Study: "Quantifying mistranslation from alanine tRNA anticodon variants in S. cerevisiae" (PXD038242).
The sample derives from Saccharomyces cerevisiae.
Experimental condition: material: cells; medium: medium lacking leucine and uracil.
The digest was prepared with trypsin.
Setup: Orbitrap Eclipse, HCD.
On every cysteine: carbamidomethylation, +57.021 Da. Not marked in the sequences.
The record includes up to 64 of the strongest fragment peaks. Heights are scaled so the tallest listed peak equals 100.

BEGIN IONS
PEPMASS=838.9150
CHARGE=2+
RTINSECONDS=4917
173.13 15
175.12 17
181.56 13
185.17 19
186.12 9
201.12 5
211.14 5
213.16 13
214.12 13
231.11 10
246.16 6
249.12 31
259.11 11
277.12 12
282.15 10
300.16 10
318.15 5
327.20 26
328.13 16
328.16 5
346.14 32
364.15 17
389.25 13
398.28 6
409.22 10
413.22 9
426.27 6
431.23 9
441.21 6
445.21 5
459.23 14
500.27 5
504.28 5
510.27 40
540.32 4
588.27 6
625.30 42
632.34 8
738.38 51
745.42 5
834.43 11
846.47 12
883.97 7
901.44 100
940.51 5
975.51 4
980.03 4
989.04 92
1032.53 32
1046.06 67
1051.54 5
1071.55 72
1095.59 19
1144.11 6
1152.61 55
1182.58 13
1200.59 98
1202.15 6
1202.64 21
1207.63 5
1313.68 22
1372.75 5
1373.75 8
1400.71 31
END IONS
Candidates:
1. EFSIEK[Acetyl]YIDTYAR (near certain)
Mods: acetylation on K6
Molecular formula: C77H113N17O25
Calculated monoisotopic mass: 1675.8094 Da
Precursor mass error: +3.6 ppm
Intensity explained: 54%
Cleavages seen: 11 of 12
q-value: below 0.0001
Organism: Saccharomyces cerevisiae
Neutral mass: 1675.815 Da
Order taken from the database: E1-F2
Ion assignments:
  175.12 y1 +R
  246.16 y2 +A
  409.22 y3 +Y
  510.27 y4 +T
  625.30 y5 +D
  738.38 y6 +I
  901.44 y7 +Y
  1071.55 y8 +K[Acetyl]
  1200.59 y9 +E
  1313.68 y10 +I
  1400.71 y11 +S
  277.12 b2 +EF
  364.15 b3 +S
  1182.58 y9-H2O
  259.11 b2-H2O
  346.14 b3-H2O
  459.23 b4-H2O
  588.27 b5-H2O
  249.12 a2
  173.13 internal SI-CO
  201.12 internal SI
  282.15 internal EK[Acetyl]-H2O
  300.16 internal EK[Acetyl]
  500.27 internal SIEK[Acetyl]